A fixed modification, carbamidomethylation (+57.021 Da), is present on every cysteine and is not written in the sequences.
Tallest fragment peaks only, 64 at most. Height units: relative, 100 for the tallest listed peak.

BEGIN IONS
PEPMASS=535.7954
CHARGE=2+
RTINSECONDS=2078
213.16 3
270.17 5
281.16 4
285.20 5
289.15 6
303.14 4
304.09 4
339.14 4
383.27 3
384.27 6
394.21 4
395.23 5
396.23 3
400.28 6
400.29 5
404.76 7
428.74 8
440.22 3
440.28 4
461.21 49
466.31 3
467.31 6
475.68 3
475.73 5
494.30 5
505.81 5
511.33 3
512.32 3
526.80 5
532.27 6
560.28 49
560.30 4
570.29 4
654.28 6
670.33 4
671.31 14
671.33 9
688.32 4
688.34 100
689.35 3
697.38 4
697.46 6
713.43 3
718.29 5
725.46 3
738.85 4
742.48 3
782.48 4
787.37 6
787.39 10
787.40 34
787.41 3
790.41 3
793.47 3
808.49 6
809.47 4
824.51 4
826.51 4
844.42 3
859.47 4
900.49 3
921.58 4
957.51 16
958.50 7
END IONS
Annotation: 461.21 -> y4, 560.28 -> y5, 688.34 -> y6, 787.40 -> y7, 394.21 -> y7^2+, 900.49 -> y8, 957.51 -> y9, 383.27 -> b4, 511.33 -> b5, 670.33 -> y6-H2O, 671.31 -> y6-NH3, 494.30 -> b5-NH3, 526.80 -> parent-H2O^2+, 440.28 -> int(LVQV)
What it could be: {"LGLVQVGDNR": "fairly high, 90%"}
Modifications: none
Elemental formula: C45H79N15O15
Calculated monoisotopic mass: 1069.5880 Da
Precursor mass error: -11.0 ppm
Matched intensity: 56%
Cleavages seen: 6 of 9
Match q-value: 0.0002
Taxon: Candidatus Lokiarchaeum
Precursor neutral mass: 1069.576 Da

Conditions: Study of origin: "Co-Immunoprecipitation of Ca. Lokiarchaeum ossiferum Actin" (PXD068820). Material from Candidatus Lokiarchaeum ossiferum was analysed. Conditions of this sample: material: formaldehyde-crosslinked cell lysate; treatment: anti-Lokiactin antibody pull-down; extract: immunoprecipitation, on-bead digest. Cleaved with trypsin. Mass spectrometer: timsTOF HT.